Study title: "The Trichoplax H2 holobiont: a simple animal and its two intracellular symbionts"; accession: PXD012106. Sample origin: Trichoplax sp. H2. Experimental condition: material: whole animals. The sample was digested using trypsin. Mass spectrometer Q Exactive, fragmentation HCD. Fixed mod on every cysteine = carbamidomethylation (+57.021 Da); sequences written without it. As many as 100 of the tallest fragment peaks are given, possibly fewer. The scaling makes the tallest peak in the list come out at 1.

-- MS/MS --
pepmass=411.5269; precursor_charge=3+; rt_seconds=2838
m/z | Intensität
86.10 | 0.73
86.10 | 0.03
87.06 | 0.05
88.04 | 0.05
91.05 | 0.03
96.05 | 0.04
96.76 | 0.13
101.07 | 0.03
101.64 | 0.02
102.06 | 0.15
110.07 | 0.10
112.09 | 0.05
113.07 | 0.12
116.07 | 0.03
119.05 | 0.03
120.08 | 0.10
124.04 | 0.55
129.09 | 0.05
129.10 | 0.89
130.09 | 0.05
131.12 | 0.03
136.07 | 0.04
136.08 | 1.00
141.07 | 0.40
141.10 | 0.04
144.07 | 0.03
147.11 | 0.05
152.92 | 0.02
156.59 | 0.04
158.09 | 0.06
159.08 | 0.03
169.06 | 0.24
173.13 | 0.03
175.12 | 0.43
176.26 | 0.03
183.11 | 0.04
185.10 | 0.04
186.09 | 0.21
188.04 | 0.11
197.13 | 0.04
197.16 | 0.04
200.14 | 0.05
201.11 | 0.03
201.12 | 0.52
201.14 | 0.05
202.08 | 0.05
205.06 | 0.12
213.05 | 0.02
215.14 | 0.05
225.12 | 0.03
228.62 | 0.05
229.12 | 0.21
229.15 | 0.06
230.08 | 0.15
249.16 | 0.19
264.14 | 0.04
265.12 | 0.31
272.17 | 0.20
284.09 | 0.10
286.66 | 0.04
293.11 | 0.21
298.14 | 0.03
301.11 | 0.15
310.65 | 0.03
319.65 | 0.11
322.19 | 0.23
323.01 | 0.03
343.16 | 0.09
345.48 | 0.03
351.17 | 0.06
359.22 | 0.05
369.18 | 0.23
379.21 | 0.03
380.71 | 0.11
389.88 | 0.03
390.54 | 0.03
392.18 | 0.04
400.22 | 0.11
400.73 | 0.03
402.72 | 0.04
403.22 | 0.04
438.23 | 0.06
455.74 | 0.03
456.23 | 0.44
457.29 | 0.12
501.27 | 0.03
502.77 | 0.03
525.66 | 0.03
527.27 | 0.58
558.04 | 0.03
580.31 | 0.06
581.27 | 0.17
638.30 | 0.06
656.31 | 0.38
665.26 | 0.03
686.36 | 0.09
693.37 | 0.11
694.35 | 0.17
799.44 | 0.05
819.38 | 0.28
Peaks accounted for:
ion	m/z
y1	175.12
y2(2+)	156.59
y3(2+)	185.10
y4	456.23
y4(2+)	228.62
y5	527.27
y5(2+)	264.14
y6	656.31
y7	819.38
y10(2+)	581.27
b2	186.09
b3	301.11
y4-18	438.23
y6-18	638.30
y6-18(2+)	319.65
b2-17	169.06
b3-17	284.09
a2	158.09
internal AS-18	141.07
internal AS	159.08
internal DL-28	201.12
internal ND-28	202.08
internal DL	229.12
internal ND	230.08
internal YE-28	265.12
internal YE	293.11
internal NDL	343.16
internal DLY	392.18
imm L/I	86.10
imm N	87.06
imm D	88.04
imm E	102.06
imm H	110.07
imm R-17	112.09
imm Y	136.08
Leading candidate: ANDLYEASGHR (prob. 99%)
Modifications: none | Elemental formula: C51H77N17O19 | Bonds covered: 10 of 10 | Protein match: COP9 signalosome complex subunit 6 (TRIADDRAFT_24388, B3RUB6) | Position in protein: 296-306 | Precursor neutral mass: 1231.559 Da | Order not shown by the fragments: none